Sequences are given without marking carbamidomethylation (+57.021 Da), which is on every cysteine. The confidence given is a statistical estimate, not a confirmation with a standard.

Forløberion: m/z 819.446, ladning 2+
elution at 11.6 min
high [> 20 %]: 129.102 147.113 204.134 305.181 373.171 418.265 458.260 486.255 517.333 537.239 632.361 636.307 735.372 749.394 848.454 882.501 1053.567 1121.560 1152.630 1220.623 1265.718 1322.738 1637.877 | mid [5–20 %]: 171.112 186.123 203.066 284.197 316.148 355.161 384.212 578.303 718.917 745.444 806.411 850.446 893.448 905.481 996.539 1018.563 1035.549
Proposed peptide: SDIGLVGNHIDVLTGK 0.99
Modified residues: none | Calculated mass: 1636.8784 Da | Explained intensity: 80% | Bonds covered: 14 of 15 | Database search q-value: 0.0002 | Residues whose order the peaks leave open: S1-D2
Fragment assignments:
129.10,y1-H2O
147.11,y1
171.11,int(IG)
186.12,y2-H2O
203.07,b2
204.13,y2
284.20,int(IGL)
305.18,y3
316.15,b3
355.16,b4-H2O
373.17,b4
418.27,y4
458.26,a5
486.26,b5
517.33,y5
632.36,y6
745.44,y7
882.50,y8
893.45,b9
996.54,y9
1035.55,y10-H2O
1053.57,y10
1121.56,b11
1152.63,y11
1220.62,b12
1265.72,y12
1322.74,y13
1637.88,precursor

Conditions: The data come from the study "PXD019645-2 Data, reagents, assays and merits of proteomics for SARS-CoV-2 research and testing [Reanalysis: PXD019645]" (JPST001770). Proteins were digested with trypsin. Instrument of acquisition: Orbitrap Fusion Lumos.